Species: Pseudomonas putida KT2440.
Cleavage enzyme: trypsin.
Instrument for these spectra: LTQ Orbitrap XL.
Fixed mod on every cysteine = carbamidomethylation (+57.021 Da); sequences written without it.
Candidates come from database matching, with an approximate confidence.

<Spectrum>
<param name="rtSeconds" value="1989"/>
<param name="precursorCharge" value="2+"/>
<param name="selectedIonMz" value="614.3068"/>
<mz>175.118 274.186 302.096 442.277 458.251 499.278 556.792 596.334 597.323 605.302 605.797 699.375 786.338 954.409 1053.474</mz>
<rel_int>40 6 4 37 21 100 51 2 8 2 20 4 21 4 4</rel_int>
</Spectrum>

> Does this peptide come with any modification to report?
No modifications to list.

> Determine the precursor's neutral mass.
It comes to 1226.599 Da, via (m/z − 1.00728) × 2.

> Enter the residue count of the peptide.
11 amino acid residues.

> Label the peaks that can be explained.
* 499.278 = y9++
* 556.792 = y10++
* 175.118 = y1+
* 442.277 = y4+
* 786.338 = b7+
* 605.797 = precursor-NH3++
* 274.186 = y2+
* 699.375 = y6+
* 302.096 = b3+
* 605.302 = precursor-H2O++

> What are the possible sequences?
DDAARQEPAVR
Assignment confidence: very high
Other possibilities: none in contention

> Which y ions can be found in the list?
y1, y2, y4, y6, y9 and y10.